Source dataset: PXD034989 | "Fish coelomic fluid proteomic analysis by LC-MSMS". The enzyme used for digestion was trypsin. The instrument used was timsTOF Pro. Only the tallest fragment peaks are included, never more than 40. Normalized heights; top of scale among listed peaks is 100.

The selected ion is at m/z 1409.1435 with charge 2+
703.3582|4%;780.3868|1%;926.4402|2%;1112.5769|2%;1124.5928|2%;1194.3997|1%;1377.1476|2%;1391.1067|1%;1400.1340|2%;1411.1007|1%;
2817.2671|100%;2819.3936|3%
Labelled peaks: y6 (703.3582) | b8 (926.4402) | precursor-CH4SO++ (1377.1476) | precursor-H2O++ (1400.1340) | precursor (2817.2671)
Likeliest peptide: AM[+15.9949]VVYAQFGGSPC[+57.0215]SGGATQTQPC[+57.0215]VTAR (0.60)
Measured neutral mass: 2816.272 Da